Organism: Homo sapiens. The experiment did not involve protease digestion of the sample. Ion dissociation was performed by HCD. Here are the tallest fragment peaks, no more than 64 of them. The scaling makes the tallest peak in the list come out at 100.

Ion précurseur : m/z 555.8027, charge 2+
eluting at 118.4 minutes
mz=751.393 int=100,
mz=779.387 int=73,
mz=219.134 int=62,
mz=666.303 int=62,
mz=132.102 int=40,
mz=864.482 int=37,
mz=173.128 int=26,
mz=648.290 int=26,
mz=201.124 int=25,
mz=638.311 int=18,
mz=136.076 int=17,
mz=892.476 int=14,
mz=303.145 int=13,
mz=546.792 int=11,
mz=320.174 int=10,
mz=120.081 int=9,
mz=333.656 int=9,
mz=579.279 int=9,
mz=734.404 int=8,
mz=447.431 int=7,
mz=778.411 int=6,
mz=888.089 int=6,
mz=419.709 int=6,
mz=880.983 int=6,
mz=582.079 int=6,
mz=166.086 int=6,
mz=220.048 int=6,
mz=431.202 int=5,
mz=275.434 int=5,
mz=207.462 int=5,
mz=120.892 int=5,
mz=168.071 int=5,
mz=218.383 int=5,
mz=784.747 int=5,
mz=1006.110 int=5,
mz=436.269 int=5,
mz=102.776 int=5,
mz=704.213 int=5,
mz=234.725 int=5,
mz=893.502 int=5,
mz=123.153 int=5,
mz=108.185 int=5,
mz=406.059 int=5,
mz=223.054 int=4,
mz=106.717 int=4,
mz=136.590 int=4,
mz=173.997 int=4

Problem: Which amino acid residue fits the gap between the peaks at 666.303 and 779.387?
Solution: They sit 113.084 apart, and that matches leucine or isoleucine (L/I) (residue mass 113.084).

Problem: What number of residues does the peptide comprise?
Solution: 9 residues in total.

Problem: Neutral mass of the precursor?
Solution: Taking the proton mass 1.00728 off the m/z and then multiplying by 2 gives 1109.591 Da.

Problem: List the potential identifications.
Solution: YRQMSIISL (almost certain, 99%)

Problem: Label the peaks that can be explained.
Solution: 132.102 is y1; 136.076 is Imm-Y; 201.124 is y2-H2O; 219.134 is y2; 303.145 is b2-NH3; 320.174 is b2; 333.656 is b5²⁺; 431.202 is b3-NH3; 546.792 is precursor-H2O²⁺; 638.311 is a5; 648.290 is b5-H2O; 666.303 is b5; 751.393 is a6; 779.387 is b6; 864.482 is a7; 892.476 is b7

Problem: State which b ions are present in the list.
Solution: b2, b5, b6 and b7.

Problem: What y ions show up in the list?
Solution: y1 and y2.

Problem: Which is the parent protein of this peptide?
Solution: Dedicator of cytokinesis protein 2 (DOCK2, Q92608), residues 1640 to 1648.